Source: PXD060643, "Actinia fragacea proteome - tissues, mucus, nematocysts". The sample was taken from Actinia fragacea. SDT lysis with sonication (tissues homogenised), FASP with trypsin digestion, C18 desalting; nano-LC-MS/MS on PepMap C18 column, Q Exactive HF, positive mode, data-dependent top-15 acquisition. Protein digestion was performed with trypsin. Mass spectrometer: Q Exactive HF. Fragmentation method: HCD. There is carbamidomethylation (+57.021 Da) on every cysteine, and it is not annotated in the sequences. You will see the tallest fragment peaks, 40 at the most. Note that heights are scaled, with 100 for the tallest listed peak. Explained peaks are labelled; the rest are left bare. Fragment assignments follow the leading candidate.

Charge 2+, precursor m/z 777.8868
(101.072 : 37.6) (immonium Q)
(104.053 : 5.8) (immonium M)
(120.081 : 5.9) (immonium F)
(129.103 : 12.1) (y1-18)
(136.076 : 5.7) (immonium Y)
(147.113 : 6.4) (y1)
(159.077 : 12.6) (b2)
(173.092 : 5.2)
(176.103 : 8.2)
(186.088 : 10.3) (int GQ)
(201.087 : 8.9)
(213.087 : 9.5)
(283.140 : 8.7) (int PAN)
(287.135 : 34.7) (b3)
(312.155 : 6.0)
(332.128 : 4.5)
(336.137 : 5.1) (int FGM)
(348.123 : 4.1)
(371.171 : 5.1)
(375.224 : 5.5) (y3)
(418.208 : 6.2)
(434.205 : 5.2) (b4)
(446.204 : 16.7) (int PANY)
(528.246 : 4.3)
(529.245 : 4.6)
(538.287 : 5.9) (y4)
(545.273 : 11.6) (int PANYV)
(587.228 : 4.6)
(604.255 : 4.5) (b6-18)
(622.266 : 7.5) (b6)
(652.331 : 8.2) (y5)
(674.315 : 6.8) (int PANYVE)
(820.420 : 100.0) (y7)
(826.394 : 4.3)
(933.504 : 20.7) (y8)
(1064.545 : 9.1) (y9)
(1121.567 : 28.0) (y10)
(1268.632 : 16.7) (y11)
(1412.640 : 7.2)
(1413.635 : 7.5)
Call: TGQFGMIPANYVEK, confident, 99%
Modified residues: none
Theoretical neutral mass: 1553.7548 Da
Bond coverage: 10 of 13
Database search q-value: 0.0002
Residues the ladder does not order: T1-G2, P8-A9, V12-E13